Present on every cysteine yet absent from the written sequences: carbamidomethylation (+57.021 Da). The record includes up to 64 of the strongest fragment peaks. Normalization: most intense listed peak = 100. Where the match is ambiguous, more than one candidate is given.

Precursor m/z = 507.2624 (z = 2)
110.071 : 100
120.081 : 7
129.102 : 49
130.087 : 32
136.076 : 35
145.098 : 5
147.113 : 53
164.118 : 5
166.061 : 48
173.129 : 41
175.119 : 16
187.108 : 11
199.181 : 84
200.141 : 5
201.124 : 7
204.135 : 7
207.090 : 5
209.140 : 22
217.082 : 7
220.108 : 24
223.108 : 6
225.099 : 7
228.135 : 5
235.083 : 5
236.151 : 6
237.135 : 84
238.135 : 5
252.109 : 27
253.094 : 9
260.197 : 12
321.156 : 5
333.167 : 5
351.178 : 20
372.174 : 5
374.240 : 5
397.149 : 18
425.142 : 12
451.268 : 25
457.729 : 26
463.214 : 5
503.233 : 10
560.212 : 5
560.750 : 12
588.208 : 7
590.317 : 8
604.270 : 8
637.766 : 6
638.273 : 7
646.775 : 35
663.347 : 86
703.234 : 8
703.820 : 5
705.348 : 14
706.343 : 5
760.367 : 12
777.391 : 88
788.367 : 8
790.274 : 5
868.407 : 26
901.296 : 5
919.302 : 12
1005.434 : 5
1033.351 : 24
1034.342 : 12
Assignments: 110.071 immonium H | 777.391 y(6) | 663.347 y(5) | 237.135 b(2) | 136.076 immonium Y | 252.109 int. HN | 457.729 y(7)++ | 451.268 y(3) | 209.140 a(2) | 351.178 b(3) | 175.119 y(1) | 760.367 y(6)-NH3 | 321.156 y(2)-NH3 | 333.167 b(3)-H2O
First choice: VHNPDIYR [0.99]
Mods: none
Calculated monoisotopic mass: 1012.5090 Da
Mass error: +1.2 ppm
Matched intensity: 43%
Bonds covered: 5 of 7
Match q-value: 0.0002
Cleavage: one end was not made by the enzyme
Residues whose order the peaks leave open: P4-D5, I6-Y7

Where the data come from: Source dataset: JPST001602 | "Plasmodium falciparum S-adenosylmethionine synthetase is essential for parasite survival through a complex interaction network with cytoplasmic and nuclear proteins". Experimental condition: organism: Plasmodium falciparum; strain: NF54; extract: streptavidin pull-down of biotinylated proteins; method: nanoLC-MS/MS Orbitrap Exploris 480 DDA positive mode. Protease used: trypsin. Dissociation method: HCD.